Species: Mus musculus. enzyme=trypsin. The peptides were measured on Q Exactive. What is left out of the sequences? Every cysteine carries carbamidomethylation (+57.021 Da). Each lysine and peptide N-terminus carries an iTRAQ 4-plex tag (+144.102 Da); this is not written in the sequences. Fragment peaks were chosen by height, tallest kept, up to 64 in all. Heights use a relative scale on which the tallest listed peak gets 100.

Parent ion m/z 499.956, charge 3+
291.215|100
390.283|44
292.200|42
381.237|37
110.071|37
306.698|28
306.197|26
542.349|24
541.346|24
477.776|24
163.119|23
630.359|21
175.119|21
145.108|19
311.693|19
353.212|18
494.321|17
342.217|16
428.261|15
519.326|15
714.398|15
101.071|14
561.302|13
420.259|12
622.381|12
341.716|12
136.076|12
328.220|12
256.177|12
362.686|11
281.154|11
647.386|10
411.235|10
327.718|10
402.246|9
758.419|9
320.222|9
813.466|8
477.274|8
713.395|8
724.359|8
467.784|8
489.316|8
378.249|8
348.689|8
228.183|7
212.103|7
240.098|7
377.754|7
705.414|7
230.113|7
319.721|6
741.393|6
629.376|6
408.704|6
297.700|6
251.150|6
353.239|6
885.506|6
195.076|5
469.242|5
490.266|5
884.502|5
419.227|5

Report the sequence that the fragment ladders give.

The precursor ion (m/z 499.956, charge 3+) has a neutral mass of 1496.846 Da.

In the y series, reading runs from the C-terminus and begins at water plus a proton (19.018):
y1 291.215: +272.197 = K(+144.10)
y2 390.283: +99.068 = V
y3 519.326: +129.043 = E
y4 647.386: +128.060 = Q
Step from the final y ion to the whole peptide (MH+): 850.47 = a gap, not read here

Reading the b ions from the N-terminus, with a proton (1.007) as the start:
b2 381.237: +380.230 = a gap that may be H + V, after taking off the terminal +144.10 (this step gives no order)
b3 494.321: +113.084 = L/I
b4 622.381: +128.060 = Q

Between the cleavages of b 622.381 and y 647.386, by the precursor mass: 229.09 = a gap that may be Q + T (this step gives no order)

Partial sequence: (380.230 Da)LQ(229.09 Da)QEVK. I and L are not distinguished.

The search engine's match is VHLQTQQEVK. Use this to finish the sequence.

The gap of 380.230 is [+144.1021]-VH, calculated 380.229.
The gap of 229.09 is TQ, calculated 229.106.
The whole peptide comes to 1496.855 Da, against 1496.846 measured.

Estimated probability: 0.99
Fragment matches: {"immonium Q": 101.071, "immonium H": 110.071, "intact tag": 145.108, "y1+": 291.215, "b4++": 311.693, "b5-H2O++": 353.212, "a2+": 353.239, "b2+": 381.237, "y2+": 390.283, "b3+": 494.321, "y3+": 519.326, "b4+": 622.381, "y4-H2O+": 629.376, "y4-NH3+": 630.359, "y4+": 647.386, "b5-H2O+": 705.414, "y5-NH3+": 758.419}